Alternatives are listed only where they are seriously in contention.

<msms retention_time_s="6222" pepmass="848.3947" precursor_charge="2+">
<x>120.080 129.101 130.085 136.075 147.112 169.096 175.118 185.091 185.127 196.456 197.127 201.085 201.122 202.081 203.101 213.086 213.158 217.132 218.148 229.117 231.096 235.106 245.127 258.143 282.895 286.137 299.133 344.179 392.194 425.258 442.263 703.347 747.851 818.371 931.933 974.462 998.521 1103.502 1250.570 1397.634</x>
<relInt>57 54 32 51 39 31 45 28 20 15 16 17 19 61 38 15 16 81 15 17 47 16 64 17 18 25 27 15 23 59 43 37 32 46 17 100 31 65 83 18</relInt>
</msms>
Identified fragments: {"imm. F": 120.080, "imm. Y": 136.075, "y1": 175.118, "b2": 202.081, "internal PF-CO": 217.132, "internal PF": 245.127, "internal EGV": 286.137, "b3": 299.133, "internal PFF": 392.194, "y3": 425.258, "y5": 703.347, "y12^2": 747.851, "y6": 818.371, "y8": 974.462, "y9": 1103.502, "y10": 1250.570, "y11": 1397.634}
Peptide candidates:
- SNPFFEGVDYDHIR, probability 99%
PTMs: none | Theoretical neutral mass: 1694.7689 Da | Precursor mass error: +3.5 ppm | Cleavages seen: 9 of 13 | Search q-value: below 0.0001 | Protein: non-specific serine/threonine protein kinase (STK38, A0A671VYB2) | Location: 377-390 | Observed mass: 1694.775 Da

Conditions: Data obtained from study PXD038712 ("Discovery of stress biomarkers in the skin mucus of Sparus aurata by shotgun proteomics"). This one is from Sparus aurata. Conditions of this sample: material: skin mucus; treatment: hypoxia. Cleaved with trypsin. Instrument = Q Exactive.